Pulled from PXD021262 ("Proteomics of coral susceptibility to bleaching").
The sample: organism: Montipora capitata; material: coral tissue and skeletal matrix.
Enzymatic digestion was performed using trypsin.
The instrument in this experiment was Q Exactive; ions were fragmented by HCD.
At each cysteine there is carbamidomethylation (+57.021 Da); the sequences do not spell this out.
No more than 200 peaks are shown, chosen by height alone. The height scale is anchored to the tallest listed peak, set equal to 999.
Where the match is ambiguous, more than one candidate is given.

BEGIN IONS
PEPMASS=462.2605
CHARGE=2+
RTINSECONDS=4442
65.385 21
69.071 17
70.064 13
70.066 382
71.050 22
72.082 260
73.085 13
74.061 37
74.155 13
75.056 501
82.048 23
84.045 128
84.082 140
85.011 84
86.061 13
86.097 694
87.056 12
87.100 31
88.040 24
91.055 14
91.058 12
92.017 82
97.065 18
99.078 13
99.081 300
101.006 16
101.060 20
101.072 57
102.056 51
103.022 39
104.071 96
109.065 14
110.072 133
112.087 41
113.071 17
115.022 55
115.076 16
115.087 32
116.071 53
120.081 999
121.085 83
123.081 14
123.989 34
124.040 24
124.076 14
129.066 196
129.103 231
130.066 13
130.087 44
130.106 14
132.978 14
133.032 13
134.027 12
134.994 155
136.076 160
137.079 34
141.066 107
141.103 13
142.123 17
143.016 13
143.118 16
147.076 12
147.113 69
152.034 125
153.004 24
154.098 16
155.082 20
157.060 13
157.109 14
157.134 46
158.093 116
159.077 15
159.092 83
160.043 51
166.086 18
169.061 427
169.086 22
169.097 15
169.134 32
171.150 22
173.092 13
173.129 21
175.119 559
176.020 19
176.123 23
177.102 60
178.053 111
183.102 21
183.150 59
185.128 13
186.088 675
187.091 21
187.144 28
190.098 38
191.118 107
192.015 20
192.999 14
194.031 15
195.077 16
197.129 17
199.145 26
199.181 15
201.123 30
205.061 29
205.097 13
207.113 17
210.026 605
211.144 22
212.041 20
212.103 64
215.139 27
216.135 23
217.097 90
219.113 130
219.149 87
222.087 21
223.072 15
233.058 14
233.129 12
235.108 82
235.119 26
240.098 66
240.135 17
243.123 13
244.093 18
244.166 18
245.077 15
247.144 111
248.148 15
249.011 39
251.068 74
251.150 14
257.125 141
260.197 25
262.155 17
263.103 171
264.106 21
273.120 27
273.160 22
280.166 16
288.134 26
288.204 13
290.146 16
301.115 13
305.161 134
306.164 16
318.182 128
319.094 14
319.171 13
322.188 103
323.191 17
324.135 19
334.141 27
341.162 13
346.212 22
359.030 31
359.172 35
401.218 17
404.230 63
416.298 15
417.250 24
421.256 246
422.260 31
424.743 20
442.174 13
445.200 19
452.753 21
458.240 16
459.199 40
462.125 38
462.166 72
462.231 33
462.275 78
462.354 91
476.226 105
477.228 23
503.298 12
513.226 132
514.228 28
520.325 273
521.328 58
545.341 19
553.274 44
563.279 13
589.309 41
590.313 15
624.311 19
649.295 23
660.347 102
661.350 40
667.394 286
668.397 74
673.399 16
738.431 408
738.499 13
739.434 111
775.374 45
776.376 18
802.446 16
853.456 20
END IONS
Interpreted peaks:
72.082	immonium V
73.085	immonium V isotope
84.045	immonium Q-NH3
101.072	immonium Q
112.087	immonium R-NH3
120.081	immonium F
121.085	immonium F isotope
157.109	y1-H2O
158.093	a2
169.061	b2-NH3
175.119	y1
176.123	y1 isotope
186.088	b2
187.091	b2 isotope
240.098	b3-NH3
257.125	b3
305.161	y2-NH3
306.164	y2-NH3 isotope
318.182	internal-AFV
322.188	y2
323.191	y2 isotope
346.212	internal-FVV
404.230	y3-NH3
417.250	internal-AFVV
421.256	y3
422.260	y3 isotope
503.298	y4-NH3
520.325	y4
521.328	y4 isotope
667.394	y5
668.397	y5 isotope
738.431	y6
739.434	y6 isotope
Proposed peptide: GQAFVVFR
Match probability: 0.99
Modified residues: none
Chemical formula: C44H66N12O10
Precursor mass error: +4.3 ppm
Explained intensity: 39%
Bond coverage: 6 of 7
Precursor neutral mass: 922.506 Da